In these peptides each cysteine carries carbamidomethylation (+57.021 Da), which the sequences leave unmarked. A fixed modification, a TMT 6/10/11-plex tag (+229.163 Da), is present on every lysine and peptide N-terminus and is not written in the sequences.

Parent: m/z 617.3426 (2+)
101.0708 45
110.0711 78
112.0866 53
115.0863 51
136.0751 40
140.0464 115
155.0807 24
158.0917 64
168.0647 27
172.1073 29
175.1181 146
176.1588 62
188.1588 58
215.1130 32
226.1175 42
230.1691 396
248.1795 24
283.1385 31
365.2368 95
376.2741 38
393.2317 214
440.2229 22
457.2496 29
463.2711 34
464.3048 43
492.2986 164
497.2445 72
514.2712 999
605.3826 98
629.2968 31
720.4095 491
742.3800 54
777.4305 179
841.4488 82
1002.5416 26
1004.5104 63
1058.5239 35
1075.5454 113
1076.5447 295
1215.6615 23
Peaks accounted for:
y1: 175.12
y4: 457.25
y5: 514.27
y6: 629.30
y7: 742.38
y8: 841.45
b1: 393.23
b2: 492.30
b3: 605.38
b4: 720.41
b5: 777.43
b7: 1002.54
y1-NH3: 158.09
y2-NH3: 215.11
y4-NH3: 440.22
y5-NH3: 497.24
a1: 365.24
a2: 464.30
internal-GP: 155.08
internal-PQ: 226.12
internal-GPQ: 283.14
Q immonium: 101.07
R-NH3 immonium: 112.09
Y immonium: 136.08
whole tag: 230.17
Call: YVLDGPQGR
Probability: 0.99
Alternatives: -
Mods: only the fixed ones; Chemical formula: C52[13C]4H89N14[15N]O16; Calculated monoisotopic mass: 1232.6716 Da; Error: -0.8 ppm; Explained intensity: 77%; Bond coverage: 7 of 8; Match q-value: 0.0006; Protein match: Uncharacterized protein (NEMVEDRAFT_v1g84773, A7RKN4); Species: Nematostella vectensis

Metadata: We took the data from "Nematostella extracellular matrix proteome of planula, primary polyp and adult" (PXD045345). The sample was taken from Nematostella vectensis. Enzyme used for proteolysis: trypsin. Run on Q Exactive.